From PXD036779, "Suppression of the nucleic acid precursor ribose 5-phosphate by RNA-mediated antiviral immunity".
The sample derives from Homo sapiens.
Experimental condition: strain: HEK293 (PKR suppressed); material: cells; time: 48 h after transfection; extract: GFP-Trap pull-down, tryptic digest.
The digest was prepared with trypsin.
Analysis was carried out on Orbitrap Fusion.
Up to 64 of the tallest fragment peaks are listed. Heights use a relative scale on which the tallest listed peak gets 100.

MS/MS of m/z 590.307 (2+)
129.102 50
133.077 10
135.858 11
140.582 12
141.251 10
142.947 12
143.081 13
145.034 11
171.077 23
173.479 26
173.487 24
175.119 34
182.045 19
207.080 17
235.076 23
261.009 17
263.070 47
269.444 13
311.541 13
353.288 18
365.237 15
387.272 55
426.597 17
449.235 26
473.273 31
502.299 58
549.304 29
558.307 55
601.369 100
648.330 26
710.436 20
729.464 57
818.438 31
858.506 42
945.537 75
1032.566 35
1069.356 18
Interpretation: M(+15.99)SSEKVDVLR [firm, 99%]
PTMs: oxidation on M1 | Formula: C48H86N14O18S | Calculated mass: 1178.5965 Da | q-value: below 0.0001 | From protein: Cystathionine beta-synthase (CBS, P35520) | Location: 173-182 | Stretches of unproven order: V8-L9
Assigned peaks: 171.077 = b2-CH4SO | 175.119 = y1 | 207.080 = a2 | 235.076 = b2 | 365.237 = y6^2+ | 387.272 = y3 | 473.273 = y8^2+ | 502.299 = y4 | 558.307 = p-CH4SO^2+ | 601.369 = y5 | 729.464 = y6 | 858.506 = y7 | 945.537 = y8 | 1032.566 = y9